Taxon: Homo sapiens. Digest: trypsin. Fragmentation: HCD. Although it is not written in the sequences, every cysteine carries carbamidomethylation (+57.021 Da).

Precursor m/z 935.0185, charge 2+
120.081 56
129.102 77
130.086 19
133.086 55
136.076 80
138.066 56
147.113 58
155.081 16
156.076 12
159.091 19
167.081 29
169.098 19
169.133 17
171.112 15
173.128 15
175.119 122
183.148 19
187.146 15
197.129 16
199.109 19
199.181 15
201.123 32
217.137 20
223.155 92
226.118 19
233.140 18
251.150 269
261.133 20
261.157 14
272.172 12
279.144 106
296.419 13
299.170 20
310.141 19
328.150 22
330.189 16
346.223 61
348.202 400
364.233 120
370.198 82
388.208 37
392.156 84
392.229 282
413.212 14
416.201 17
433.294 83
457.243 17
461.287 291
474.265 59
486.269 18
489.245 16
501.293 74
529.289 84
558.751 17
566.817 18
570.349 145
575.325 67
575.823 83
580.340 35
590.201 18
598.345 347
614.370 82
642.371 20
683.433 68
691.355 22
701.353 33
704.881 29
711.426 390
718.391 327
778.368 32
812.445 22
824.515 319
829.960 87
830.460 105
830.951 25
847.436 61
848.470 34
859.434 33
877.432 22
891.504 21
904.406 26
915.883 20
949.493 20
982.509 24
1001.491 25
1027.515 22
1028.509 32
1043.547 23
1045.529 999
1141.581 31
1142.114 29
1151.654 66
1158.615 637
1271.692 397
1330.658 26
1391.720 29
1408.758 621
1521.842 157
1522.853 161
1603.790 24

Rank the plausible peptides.
PLHLHIIPTEPFPTTR
P(correct): 99%

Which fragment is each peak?
120.08,immonium F
171.11,int. PT-CO
175.12,y1
183.15,a2
199.11,int. PT
223.16,int. LH-CO
251.15,int. LH
310.14,int. PTE-H2O
328.15,int. PTE
330.19,b3-H2O
348.20,b3
364.23,int. LHL
388.21,int. HLH
433.29,a4
457.24,y4-NH3
461.29,b4
474.27,y4
501.29,int. LHLH
570.35,a5
580.34,b5-H2O
598.35,b5
683.43,a6
704.88,y12(2+)
711.43,b6
718.39,y6
824.52,b7
829.96,y14(2+)
830.46,y14(2+) iso1
847.44,y7
1027.52,y9-H2O
1028.51,y9-NH3
1045.53,y9
1141.58,y10-NH3
1151.65,b10
1158.62,y10
1271.69,y11
1391.72,y12-NH3
1408.76,y12
1521.84,y13
1522.85,y13 iso1